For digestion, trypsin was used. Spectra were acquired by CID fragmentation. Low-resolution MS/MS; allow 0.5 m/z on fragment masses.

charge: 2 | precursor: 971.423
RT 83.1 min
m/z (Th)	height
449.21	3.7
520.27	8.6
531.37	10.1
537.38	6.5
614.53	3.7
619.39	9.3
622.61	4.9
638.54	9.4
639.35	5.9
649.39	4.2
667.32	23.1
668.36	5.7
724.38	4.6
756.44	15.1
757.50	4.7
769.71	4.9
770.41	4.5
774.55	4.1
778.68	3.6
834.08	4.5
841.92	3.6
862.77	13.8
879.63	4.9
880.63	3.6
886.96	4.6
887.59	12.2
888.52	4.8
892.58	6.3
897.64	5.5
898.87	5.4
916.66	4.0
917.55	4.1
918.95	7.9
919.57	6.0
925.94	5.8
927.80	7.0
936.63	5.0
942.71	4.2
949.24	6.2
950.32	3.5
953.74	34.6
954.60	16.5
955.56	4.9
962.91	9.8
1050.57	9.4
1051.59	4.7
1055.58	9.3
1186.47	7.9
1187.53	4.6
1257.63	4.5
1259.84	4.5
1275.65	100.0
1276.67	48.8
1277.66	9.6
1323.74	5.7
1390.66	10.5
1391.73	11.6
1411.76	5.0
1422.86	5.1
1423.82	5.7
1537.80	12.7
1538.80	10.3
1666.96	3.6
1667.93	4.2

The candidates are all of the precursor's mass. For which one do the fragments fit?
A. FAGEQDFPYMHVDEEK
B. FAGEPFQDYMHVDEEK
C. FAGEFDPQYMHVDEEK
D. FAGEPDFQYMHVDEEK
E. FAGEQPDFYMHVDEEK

FAGEFDPQYMHVDEEK, candidate C.

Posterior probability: 99%
Annotation: 520.27 is y4; 619.39 is y5; 638.54 is y10 2+; 649.39 is b6-H2O; 667.32 is b6; 668.36 is b6 iso1; 756.44 is y6; 757.50 is y6 iso1; 862.77 is y14 2+; 887.59 is y7; 888.52 is y7 iso1; 892.58 is b8; 1050.57 is y8; 1051.59 is y8 iso1; 1055.58 is b9; 1186.47 is b10; 1187.53 is b10 iso1; 1257.63 is y10-H2O; 1275.65 is y10; 1276.67 is y10 iso1; 1323.74 is b11; 1390.66 is y11; 1537.80 is y12 or b13